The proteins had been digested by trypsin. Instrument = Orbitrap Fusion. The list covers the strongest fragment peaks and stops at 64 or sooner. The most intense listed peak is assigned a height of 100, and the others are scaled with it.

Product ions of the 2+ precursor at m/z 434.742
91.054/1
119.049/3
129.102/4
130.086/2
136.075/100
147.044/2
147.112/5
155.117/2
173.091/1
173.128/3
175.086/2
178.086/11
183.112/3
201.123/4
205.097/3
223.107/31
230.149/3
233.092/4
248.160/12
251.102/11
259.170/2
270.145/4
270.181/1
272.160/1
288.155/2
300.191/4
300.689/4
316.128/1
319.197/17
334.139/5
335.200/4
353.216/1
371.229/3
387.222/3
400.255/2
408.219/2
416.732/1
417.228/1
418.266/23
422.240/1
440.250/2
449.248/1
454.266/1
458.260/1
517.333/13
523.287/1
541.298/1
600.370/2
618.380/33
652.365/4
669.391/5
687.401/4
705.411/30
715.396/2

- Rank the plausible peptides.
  {"YSTVVATK": 0.99}

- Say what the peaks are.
  147.112: y1, 248.160: y2, 319.197: y3, 418.266: y4, 517.333: y5, 259.170: y5++, 618.380: y6, 705.411: y7, 251.102: b2, 129.102: y1-H2O, 130.086: y1-NH3, 230.149: y2-H2O, 400.255: y4-H2O, 201.123: y4-NH3++, 600.370: y6-H2O, 300.689: y6-H2O++, 687.401: y7-H2O, 233.092: b2-H2O, 334.139: b3-H2O, 223.107: a2, 173.091: int. AT, 270.145: int. STV-H2O, 270.181: int. VVA, 272.160: int. VAT, 288.155: int. STV, 300.191: int. TVV, 371.229: int. TVVA, 387.222: int. STVV, 136.075: Y immonium

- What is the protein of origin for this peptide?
  Large ribosomal subunit protein uL4 (rplD, C0CVI5, [Clostridium] asparagiforme), residues 188 to 195.

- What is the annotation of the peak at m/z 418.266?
  m/z 418.266 is labelled y4, which refers to the last 4 residues (VATK), charge 1+.